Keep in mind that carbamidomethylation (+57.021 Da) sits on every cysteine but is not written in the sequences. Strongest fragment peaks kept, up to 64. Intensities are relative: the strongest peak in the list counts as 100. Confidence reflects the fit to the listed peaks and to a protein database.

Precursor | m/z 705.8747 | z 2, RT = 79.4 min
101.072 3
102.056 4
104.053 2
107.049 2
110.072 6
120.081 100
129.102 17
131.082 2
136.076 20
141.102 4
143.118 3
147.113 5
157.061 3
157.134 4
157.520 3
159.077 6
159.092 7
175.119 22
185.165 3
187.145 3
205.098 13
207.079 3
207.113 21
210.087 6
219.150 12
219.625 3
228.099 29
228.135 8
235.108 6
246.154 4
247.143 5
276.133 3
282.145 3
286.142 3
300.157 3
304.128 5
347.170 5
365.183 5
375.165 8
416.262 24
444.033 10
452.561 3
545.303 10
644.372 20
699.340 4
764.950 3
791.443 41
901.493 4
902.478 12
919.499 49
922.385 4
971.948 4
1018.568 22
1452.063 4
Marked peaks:
Imm-F	120.081
y8	919.499
y7	791.443
b3-H2O	228.099
y4	416.262
y9	1018.568
y1	175.119
internal SF-CO	207.113
y6	644.372
internal FV-CO	219.150
y8-NH3	902.478
y5	545.303
b4-H2O	375.165
internal VQ	228.135
b2	159.077
internal SF	235.108
internal FV	247.143
y8-H2O	901.493
Imm-E	102.056
y2	246.154
Imm-Q	101.072
internal QF	276.133
internal VEG	286.142
internal EGL	300.157
internal EGL-H2O	282.145
a2	131.082
Sequence: ASSFVQFVEGLAR
Confidence in the match: 99%
Also possible: none
Mods: none
Elemental formula: C64H99N17O19
Theoretical neutral mass: 1409.7303 Da
Intensity explained: 73%
Source protein: Methyl-accepting chemotaxis protein (HMPREF9195_00325, A0AA87NN47)
Position in protein: 98-110
Measured neutral mass: 1409.735 Da
Order taken from the database: A1-S2, S3-F4, G10-L11

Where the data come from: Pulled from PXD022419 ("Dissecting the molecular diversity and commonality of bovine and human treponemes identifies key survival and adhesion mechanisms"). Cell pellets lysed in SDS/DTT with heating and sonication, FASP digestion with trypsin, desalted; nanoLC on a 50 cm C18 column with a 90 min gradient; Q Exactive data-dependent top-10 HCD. Experimental condition: material: cell pellet. Proteolysis was carried out with trypsin. The mass spectrometer was Q Exactive.